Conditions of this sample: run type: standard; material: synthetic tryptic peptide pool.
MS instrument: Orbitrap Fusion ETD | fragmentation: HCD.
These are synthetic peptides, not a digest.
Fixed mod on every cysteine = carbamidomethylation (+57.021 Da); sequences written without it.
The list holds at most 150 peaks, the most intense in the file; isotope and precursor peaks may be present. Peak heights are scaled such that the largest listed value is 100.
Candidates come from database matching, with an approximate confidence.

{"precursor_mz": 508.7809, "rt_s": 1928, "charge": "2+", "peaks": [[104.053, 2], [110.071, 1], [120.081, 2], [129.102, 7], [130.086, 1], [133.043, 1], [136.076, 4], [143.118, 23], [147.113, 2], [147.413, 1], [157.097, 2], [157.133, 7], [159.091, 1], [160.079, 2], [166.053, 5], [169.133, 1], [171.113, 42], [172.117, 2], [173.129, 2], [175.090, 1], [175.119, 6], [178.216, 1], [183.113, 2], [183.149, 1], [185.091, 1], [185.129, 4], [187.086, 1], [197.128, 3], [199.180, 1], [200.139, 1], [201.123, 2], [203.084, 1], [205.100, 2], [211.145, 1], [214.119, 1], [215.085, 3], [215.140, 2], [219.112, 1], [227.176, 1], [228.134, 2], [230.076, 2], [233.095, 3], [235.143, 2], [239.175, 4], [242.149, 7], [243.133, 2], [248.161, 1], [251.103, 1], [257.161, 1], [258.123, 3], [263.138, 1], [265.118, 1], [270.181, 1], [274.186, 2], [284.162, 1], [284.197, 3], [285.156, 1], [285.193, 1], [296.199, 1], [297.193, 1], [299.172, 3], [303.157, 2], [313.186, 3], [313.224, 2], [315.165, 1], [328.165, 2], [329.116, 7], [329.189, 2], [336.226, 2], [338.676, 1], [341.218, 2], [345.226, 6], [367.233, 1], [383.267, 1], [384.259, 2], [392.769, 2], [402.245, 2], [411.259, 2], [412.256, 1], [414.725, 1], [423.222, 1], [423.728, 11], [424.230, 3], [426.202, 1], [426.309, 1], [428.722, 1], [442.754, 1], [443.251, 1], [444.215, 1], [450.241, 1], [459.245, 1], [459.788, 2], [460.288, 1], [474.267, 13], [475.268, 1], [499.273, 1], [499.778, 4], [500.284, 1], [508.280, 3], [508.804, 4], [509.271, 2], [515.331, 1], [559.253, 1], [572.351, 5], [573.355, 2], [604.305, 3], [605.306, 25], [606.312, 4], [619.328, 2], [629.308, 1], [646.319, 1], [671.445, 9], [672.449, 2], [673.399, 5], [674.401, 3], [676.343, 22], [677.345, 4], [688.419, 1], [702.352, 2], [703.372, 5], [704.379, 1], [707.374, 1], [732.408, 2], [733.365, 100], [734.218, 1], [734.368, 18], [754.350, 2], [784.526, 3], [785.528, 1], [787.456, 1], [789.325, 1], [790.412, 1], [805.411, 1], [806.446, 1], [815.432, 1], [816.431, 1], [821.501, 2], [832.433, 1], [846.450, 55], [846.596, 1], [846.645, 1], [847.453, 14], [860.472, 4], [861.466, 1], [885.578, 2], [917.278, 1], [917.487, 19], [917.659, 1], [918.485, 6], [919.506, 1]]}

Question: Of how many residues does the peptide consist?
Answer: It contains 10 residues.

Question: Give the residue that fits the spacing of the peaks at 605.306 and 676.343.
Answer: Here the gap is 71.037, a match for alanine (A) with its residue mass of 71.037.

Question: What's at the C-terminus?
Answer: Arginine, symbol R.

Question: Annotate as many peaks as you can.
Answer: y1 = 175.119; y2 = 274.186; y3 = 345.226; y4 = 474.267; y5 = 605.306; y5 2+ = 303.157; y6 = 676.343; y6 2+ = 338.676; y7 = 733.365; y8 = 846.450; y8 2+ = 423.728; y9 = 917.487; y9 2+ = 459.245; b2 = 171.113; b3 = 284.197; b4 = 341.218; b5 = 412.256; y2-NH3 = 257.161; y8-H2O 2+ = 414.725; y9-H2O 2+ = 450.241; a2 = 143.118; a4 = 313.224; a5 = 384.259; prec-H2O 2+ = 499.778; internal-AL-CO = 157.133; internal-AM-CO = 175.090; internal-AL = 185.129; internal-AM = 203.084; internal-ALG = 242.149; internal-ALGA = 313.186; imm M = 104.053; b2 M+1 = 172.117; y8 2+ M+1 = 424.230; y4 M+1 = 475.268; prec-H2O 2+ M+1 = 500.284; y5 M+1 = 606.312; y6 M+1 = 677.345; y7 M+1 = 734.368; y8 M+1 = 847.453; y9 M+1 = 918.485

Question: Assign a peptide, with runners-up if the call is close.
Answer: VALGAMEAVR [99%]